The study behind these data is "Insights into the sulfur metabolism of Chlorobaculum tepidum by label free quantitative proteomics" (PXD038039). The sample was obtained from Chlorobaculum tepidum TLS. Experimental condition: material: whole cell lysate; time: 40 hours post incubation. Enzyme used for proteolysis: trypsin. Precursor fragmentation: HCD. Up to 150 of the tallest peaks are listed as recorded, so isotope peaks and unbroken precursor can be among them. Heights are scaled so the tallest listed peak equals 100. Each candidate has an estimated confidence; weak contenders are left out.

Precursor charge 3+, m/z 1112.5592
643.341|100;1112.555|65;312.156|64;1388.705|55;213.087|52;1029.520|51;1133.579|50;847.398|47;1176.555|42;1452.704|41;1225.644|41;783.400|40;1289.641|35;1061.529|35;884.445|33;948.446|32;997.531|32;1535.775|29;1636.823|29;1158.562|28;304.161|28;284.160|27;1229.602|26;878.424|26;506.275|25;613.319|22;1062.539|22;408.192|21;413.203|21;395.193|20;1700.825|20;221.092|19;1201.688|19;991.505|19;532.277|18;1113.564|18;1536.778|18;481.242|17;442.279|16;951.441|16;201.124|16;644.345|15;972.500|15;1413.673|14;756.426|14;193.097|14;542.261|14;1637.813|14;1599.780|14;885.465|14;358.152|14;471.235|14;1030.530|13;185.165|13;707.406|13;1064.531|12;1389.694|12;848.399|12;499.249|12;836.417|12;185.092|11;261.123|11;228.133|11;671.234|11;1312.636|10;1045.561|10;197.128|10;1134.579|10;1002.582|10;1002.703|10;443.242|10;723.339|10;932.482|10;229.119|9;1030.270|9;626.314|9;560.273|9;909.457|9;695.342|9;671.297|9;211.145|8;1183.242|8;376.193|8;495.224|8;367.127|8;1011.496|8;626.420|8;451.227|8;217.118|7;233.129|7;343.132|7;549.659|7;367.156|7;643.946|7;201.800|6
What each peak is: y2 (304.161), y5 (643.341), y6 (756.426), y7 (885.465), y7++ (443.242), y8 (972.500), y9 (1029.520), y10 (1158.562), y11 (1229.602), b3 (358.152), b4 (471.235), b7 (878.424), b8 (991.505), b10 (1133.579), y5-NH3 (626.314), y12-CH4SO (1312.636), parent+++ (1112.555), int PVS (284.160), int PFY (408.192), int PVSTID (613.319), y5 isotope (644.345), y9 isotope (1030.530), b10 isotope (1134.579)
Sequence: YHGLPFYIAAPVSTIDITM(ox)AEGSEIPIEER
Confidence: probable
Runners-up: n/a
Formula: C151H231N35O48S
Matched intensity: 32%
Residues the ladder does not order: Y1-G3, P5-Y7, P11-M19, P26-E28, E29-R30